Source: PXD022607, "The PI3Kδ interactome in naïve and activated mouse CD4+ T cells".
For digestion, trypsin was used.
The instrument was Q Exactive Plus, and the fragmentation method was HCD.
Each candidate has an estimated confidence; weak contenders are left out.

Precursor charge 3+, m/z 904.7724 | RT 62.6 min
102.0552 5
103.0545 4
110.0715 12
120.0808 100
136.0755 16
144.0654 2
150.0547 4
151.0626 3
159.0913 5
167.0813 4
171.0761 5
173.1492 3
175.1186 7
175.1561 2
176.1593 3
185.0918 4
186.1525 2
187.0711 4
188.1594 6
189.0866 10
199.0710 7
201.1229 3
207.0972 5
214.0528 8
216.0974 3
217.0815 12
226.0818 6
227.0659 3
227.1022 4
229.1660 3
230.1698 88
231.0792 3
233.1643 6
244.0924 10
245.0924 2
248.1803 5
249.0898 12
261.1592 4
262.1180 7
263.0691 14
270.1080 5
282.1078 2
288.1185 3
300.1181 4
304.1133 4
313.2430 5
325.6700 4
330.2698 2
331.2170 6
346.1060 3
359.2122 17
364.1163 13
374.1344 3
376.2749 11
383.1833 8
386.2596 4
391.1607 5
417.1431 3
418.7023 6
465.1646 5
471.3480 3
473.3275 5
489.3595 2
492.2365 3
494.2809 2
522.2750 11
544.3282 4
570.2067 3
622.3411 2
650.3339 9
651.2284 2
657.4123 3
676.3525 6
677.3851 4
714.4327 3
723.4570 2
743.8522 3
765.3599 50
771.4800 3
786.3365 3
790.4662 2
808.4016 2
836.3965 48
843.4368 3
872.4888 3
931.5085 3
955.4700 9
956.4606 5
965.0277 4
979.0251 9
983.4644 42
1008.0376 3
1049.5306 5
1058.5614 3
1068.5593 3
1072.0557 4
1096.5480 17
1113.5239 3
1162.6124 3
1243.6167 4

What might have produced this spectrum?
[+229.1629]-EYQDAFLFNELK[+229.1629]GETM[+15.9949]DTS (0.99)

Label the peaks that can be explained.
imm. F 120.0808; intact tag 230.1698; b4 765.3599; b5 836.3965; b6 983.4644; b7 1096.5480; b1 359.2122; imm. Y 136.0755; internal M[+15.9949]D 263.0691; internal TM[+15.9949]D 364.1163; internal DT 217.0815; internal TM[+15.9949] 249.0898; b2 522.2750; internal QD 244.0924; y2-18 189.0866; b3 650.3339; a6 955.4700; b12(2+) 979.0251; internal FN 262.1180; internal DT-18 199.0710; internal FL-28 233.1643; a1 331.2170; y2 207.0972; y8-64 1049.5306; imm. E 102.0552; internal FNE 391.1607; internal GET-18 270.1080; internal TM[+15.9949]DT 465.1646; internal DA 187.0711; y3-18 304.1133; b14(2+) 1072.0557; internal FL 261.1592; b8 1243.6167; internal K[+229.1629]GE 544.3282; internal GET 288.1185; internal TM[+15.9949]D-18 346.1060; internal LK[+229.1629] 471.3480; internal TM[+15.9949]-18 231.0792; internal QD-28 216.0974; a7 1068.5593; internal NELK[+229.1629] 714.4327; internal ELK[+229.1629]G 657.4123; y8 1113.5239; y5 570.2067; y9-64 1162.6124; a2 494.2809; a5 808.4016; a3 622.3411